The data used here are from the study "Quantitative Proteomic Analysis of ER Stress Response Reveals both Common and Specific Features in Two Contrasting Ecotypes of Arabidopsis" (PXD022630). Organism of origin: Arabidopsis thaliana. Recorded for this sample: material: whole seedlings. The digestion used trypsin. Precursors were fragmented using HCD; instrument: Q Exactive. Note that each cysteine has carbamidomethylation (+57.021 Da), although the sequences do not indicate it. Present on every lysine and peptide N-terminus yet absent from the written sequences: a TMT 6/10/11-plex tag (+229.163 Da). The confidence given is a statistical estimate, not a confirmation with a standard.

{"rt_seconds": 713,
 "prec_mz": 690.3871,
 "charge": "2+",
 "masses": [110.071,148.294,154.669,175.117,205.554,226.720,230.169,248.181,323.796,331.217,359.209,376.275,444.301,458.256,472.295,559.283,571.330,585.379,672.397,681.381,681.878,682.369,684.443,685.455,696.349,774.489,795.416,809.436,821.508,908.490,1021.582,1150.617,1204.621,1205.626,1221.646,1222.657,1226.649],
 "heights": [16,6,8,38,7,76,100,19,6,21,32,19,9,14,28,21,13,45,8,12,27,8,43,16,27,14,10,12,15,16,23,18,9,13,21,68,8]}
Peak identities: y1 at 175.117, y5 at 559.283, y6 at 696.349, y7 at 795.416, y8 at 908.490, y9 at 1021.582, b1 at 359.209, b2 at 472.295, b3 at 585.379, b4 at 684.443, b5 at 821.508, b9 at 1205.626, a1 at 331.217, a2 at 444.301, p-H2O^2+ at 681.381, p-NH3^2+ at 681.878, imm. H at 110.071, cleaved tag at 230.169, p-NH3^2+ isotope at 682.369, b4 isotope at 685.455
Peptide candidates: {"EILVHGPTER": "good"}
Matched intensity: 62%
Bond coverage: 6 of 9
Stretches of unproven order: G6-E9